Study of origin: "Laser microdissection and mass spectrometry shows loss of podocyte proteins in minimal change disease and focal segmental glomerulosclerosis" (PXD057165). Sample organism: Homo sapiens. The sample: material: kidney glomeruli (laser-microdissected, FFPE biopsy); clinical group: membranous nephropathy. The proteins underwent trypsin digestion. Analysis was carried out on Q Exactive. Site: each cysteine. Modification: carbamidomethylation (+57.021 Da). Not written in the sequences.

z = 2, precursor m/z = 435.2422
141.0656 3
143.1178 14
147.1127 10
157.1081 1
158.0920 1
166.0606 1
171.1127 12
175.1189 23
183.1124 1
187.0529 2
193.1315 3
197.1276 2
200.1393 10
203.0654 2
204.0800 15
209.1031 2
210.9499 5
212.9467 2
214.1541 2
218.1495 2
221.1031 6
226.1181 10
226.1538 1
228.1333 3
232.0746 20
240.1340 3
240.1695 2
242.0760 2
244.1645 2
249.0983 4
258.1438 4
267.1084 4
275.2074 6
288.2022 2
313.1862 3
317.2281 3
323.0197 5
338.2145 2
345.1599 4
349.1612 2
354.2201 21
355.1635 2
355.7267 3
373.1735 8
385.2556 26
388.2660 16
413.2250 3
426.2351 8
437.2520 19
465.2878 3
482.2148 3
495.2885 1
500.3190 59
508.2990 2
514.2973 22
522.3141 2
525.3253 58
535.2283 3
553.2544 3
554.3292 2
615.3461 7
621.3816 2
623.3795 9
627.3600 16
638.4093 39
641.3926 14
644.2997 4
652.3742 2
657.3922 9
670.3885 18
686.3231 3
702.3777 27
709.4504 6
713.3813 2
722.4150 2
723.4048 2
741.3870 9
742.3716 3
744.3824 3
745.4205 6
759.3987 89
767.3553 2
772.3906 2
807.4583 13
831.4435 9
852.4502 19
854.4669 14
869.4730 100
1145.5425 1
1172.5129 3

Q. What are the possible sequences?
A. CAPRPLR (fairly confident)

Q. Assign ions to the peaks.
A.
175.1189,y1
288.2022,y2
385.2556,y3
638.4093,y5
709.4504,y6
232.0746,b2
157.1081,y1-H2O
158.0920,y1-NH3
621.3816,y5-NH3
204.0800,a2
426.2351,prec-H2O 2+
869.4730,prec

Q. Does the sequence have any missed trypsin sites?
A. Missed cleavages: none.

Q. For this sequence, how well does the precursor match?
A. The calculated m/z comes out at 435.2423, for an error of -0.3 ppm.

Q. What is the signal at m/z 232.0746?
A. m/z 232.0746 is due to b2, that is, the first 2 residues (CA), charge 1+.